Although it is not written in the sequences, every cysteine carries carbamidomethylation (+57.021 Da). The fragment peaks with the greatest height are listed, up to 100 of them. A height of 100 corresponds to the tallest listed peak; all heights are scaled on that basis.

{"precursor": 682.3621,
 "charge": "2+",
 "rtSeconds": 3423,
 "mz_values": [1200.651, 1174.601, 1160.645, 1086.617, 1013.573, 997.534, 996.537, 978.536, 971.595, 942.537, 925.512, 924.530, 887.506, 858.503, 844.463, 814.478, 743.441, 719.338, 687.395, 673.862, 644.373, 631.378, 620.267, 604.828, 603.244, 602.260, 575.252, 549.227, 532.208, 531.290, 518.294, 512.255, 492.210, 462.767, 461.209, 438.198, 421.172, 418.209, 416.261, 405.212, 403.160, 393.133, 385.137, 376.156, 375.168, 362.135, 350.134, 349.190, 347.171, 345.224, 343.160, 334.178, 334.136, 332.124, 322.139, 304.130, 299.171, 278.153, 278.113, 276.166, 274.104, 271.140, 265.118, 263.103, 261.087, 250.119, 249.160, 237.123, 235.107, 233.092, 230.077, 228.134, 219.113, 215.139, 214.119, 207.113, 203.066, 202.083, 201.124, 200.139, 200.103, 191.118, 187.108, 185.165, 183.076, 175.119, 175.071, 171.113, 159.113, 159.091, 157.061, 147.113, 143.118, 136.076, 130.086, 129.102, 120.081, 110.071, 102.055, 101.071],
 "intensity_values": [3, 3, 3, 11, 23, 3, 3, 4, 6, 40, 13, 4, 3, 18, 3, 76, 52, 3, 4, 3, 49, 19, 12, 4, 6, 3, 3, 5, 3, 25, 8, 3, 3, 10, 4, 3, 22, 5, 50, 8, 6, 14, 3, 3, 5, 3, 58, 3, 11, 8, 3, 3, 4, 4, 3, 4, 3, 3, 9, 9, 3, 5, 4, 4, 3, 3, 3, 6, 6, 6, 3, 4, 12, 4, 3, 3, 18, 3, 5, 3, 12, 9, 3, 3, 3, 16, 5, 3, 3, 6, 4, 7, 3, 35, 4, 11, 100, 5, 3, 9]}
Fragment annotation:
ion	m/z
y1 +R	175.119
y2 +T	276.166
y3 +E	405.212
y4 +L	518.294
y5 +L	631.378
y7 +NI	858.503
y8 +L	971.595
y9 +D	1086.617
y10 +N	1200.651
b2 +YN	278.113
b5 +DLN	620.267
b2-NH3	261.087
b5-H2O	602.260
b5-NH3	603.244
a2	250.119
immonium E	102.055
immonium Y	136.076
Proposed sequence: YNDLNILLETR
Reliability: 99%
Alternatives: n/a
Modified residues: none
Calculated monoisotopic mass: 1362.7143 Da
Error: -3.4 ppm
Organism: Psylliodes chrysocephalus
Likely also present: SDFAQAVIDAGIR (2+, m/z 681.85): b2 203.066, y3 345.224, b3 350.134, y4 416.261, b4 421.172, y5 531.290, b5 549.227, y6 644.373, b7 719.338, y7 743.441, y8 814.478, y9 942.537, y10 1013.573, y11 1160.645

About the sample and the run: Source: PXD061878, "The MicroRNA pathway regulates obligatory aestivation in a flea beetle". The sample under study is from Psylliodes chrysocephalus. Recorded for this sample: material: whole body, adult females (pool of 4). Peptides were produced with trypsin as the protease. Setup: Q Exactive, HCD.